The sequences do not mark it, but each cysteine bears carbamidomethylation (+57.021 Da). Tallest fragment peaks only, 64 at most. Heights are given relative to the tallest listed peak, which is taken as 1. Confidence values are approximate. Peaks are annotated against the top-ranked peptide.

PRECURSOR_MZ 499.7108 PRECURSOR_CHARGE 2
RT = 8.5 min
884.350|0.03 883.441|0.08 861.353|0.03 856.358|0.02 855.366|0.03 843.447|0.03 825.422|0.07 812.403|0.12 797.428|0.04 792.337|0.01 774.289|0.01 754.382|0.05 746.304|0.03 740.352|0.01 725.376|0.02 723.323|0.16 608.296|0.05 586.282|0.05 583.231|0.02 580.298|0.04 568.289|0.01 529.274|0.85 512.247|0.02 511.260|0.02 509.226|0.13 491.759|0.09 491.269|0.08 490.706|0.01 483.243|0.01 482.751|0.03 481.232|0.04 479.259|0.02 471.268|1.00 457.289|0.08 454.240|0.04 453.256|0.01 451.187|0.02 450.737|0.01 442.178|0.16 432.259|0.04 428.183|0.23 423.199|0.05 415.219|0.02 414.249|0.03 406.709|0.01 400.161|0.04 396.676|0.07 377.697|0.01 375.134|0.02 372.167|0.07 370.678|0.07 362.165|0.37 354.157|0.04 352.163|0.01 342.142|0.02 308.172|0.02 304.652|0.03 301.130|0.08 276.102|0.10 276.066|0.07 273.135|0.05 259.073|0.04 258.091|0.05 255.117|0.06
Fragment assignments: {"b6++": 362.17, "b7++": 442.18, "b6": 723.32, "b4": 509.23, "y2": 276.10, "b2": 301.13, "b3": 372.17, "b4++": 255.12, "a2": 273.14, "y2-H2O": 258.09, "internal-AHVD": 423.20, "b5": 608.30, "a4": 481.23, "a5": 580.30, "b3-H2O": 354.16, "b5++": 304.65, "y7": 861.35, "internal-VDC": 375.13, "internal-AHV": 308.17, "internal-HVD": 352.16, "p-H2O++": 490.71}
Matches:
1. HYAHVDCP, probability 99%
PTMs: only the fixed ones; Calculated monoisotopic mass: 997.4076 Da; Mass error: -0.6 ppm; Cleavages seen: 7 of 7

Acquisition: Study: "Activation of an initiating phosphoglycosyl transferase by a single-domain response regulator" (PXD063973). Derived from Myxococcus xanthus DK 1622. The sample: strain: DK1622 background; material: cells. Cleaved with trypsin. Mass spectrometer Orbitrap Exploris 480, fragmentation HCD.